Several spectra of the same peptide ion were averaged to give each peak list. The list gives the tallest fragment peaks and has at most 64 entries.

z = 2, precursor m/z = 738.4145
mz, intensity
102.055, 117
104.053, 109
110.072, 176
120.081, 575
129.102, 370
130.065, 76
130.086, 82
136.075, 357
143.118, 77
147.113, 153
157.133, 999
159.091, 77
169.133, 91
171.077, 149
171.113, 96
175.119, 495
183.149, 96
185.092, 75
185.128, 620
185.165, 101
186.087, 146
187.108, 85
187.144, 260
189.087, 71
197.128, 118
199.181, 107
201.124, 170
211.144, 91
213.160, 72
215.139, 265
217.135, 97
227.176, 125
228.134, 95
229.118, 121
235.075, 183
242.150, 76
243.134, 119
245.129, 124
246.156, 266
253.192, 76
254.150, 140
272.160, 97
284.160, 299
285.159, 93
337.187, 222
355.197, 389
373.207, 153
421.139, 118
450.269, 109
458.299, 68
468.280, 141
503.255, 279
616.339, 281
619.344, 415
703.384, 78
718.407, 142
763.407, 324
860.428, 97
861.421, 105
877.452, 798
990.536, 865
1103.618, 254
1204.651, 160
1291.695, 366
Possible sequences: {"AISTLLNFIQEAR": "99%"}
Elemental formula: C66H110N18O20 | Protein match: Magnesium-transporting ATPase, P-type 1 (mgtA, P0ABB8) | Location: 129-141 | Residues the ladder does not order: A1-I2, Q10-E11
Peak identities:
y1 175.119
y2 246.156
y4 503.255
y5 616.339
y6 763.407
y7 877.452
y8 990.536
y9 1103.618
y11 1291.695
b2 185.128
b3 272.160
b4 373.207
y7-NH3 860.428
b3-H2O 254.150
b4-H2O 355.197
b5-H2O 468.280
a2 157.133
int(ST-H2O) 171.077
int(TL-CO) 187.144
int(ST) 189.087
int(TL-H2O) 197.128
int(LL-CO) 199.181
int(IS) 201.124
int(TL) 215.139
int(LL) 227.176
int(LN) 228.134
int(IQ) 242.150
Imm-E 102.055
Imm-F 120.081
y7-NH3 isotope 861.421

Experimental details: Species sampled: Escherichia coli. Fragmentation method: HCD.